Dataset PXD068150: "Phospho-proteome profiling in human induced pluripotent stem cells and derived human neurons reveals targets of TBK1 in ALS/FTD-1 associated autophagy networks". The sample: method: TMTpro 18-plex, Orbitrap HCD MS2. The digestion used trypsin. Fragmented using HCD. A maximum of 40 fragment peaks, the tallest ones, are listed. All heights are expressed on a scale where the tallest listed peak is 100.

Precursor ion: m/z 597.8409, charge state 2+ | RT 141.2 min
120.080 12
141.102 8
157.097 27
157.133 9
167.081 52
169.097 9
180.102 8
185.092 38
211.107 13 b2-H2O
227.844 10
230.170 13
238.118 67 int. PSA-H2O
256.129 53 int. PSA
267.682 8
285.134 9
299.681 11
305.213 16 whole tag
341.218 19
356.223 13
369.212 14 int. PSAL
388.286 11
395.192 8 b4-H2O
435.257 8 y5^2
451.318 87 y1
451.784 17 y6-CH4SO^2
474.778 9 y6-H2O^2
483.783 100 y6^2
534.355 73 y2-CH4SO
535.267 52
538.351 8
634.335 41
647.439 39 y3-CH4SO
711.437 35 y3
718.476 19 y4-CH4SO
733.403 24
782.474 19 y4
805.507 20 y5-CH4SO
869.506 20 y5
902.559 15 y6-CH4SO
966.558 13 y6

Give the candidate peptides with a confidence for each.
[Acetyl]-SVPSALM[Oxidation]K[TMTpro]
Reliability: 99%

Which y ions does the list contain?
y1, y3, y4, y5 and y6.

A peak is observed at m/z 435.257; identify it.
The signal at m/z 435.257 corresponds to y5^2, namely the last 5 residues (SALMK), charge 2+.

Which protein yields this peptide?
Microfibrillar-associated protein 1 (MFAP1, P55081), residues 2 to 9.

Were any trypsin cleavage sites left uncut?
The peptide contains none.